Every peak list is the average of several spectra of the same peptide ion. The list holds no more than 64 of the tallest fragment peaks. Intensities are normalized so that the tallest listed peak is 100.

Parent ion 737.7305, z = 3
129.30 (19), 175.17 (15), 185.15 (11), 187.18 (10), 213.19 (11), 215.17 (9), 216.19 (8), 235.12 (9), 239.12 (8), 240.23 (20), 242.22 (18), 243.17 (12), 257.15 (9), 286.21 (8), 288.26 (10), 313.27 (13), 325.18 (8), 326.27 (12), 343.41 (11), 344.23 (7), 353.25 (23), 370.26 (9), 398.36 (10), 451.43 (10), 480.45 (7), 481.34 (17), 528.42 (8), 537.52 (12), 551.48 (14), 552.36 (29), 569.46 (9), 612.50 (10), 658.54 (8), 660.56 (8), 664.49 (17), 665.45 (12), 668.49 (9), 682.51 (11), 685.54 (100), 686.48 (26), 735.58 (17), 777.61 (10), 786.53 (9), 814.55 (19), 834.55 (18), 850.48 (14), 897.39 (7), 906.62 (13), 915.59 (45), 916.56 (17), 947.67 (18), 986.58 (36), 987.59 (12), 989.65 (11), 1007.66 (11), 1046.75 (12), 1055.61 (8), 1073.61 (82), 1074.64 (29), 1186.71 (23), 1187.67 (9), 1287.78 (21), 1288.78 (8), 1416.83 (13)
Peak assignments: 175.17 = y1 +R, 288.26 = y2 +I, 451.43 = y3 +Y, 685.54 = y5 +PH, 343.41 = y5++, 814.55 = y6 +E, 915.59 = y7 +T, 986.58 = y8 +A, 1073.61 = y9 +S, 537.52 = y9++, 1186.71 = y10 +L, 1287.78 = y11 +T, 1416.83 = y12 +E, 257.15 = b2 +QQ, 129.30 = b2++, 370.26 = b3 +L, 569.46 = b5 +QA, 682.51 = b6 +L, 668.49 = y5-NH3, 1055.61 = y9-H2O, 528.42 = y9-H2O++, 239.12 = b2-H2O, 240.23 = b2-NH3, 353.25 = b3-NH3, 480.45 = b4-H2O, 481.34 = b4-NH3, 552.36 = b5-NH3, 664.49 = b6-H2O, 777.61 = b7-H2O, 906.62 = b8-H2O, 1007.66 = b9-H2O, 686.48 = y5 M+1, 916.56 = y7 M+1, 987.59 = y8 M+1, 1074.64 = y9 M+1, 1187.67 = y10 M+1, 1288.78 = y11 M+1
Assignment: QQLQALLETLSATEPHYIR (confident, 99%)
Molecular formula: C98H159N27O31 | Calculated monoisotopic mass: 2210.1695 Da | Share of listed intensity explained: 71% | Order not shown by the fragments: Q4-A5, P15-H16

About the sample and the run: Organism(s): Zea mays. The peptide ions were fragmented by HCD. Expect fragment mass errors of up to 0.5 m/z.